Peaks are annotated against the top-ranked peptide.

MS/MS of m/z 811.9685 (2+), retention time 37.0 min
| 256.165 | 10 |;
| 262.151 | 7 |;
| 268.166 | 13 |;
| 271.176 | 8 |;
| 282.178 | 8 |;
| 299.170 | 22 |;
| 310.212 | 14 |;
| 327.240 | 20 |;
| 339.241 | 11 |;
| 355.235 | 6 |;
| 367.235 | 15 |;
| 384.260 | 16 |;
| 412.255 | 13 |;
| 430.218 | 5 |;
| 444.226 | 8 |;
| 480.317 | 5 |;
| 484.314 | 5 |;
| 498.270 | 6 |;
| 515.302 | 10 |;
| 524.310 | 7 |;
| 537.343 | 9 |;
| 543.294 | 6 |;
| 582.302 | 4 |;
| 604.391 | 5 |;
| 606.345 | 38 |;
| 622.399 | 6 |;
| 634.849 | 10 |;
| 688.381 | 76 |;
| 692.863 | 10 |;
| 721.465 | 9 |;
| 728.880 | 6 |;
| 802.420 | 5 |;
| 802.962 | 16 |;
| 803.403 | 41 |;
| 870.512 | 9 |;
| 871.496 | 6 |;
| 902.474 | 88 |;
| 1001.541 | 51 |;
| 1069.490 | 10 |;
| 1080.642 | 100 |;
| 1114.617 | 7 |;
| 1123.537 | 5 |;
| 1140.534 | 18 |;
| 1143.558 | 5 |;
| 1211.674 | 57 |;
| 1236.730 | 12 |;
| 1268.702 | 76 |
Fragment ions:
y2: 262.15
y6: 688.38
y7: 803.40
y8: 902.47
y9: 1001.54
y10: 1114.62
y11: 1211.67
y11²⁺: 606.35
y12: 1268.70
y12²⁺: 634.85
b4: 355.24
b5: 412.26
b7: 622.40
b8: 721.47
b7-H2O: 604.39
a4: 327.24
a5: 384.26
p-H2O²⁺: 802.96
LGP internal: 268.17
PLV internal: 310.21
GPLV internal: 367.24
PLVVD internal: 524.31
Sequence: ALGLGPLVVDPVMVSR (confidence 99%)
Calculated mass: 1621.9225 Da; Error: -0.1 ppm; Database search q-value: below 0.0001; Protein match: hydroxymethylpyrimidine kinase (thiD, Q1DA15); Protein's organism: Myxococcus xanthus; Neutral mass: 1621.922 Da

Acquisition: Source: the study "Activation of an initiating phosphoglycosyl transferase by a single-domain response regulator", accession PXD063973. The sample was sourced from Myxococcus xanthus DK 1622. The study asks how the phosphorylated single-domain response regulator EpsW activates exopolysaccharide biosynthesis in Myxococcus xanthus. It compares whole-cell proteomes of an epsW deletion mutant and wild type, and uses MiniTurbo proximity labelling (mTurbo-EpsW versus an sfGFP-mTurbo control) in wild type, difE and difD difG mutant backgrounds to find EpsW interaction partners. The sample: strain: DK1622 background; material: cells. Enzymatic digestion was performed using trypsin. Tandem mass spectra were obtained on Orbitrap Exploris 480 by means of HCD fragmentation.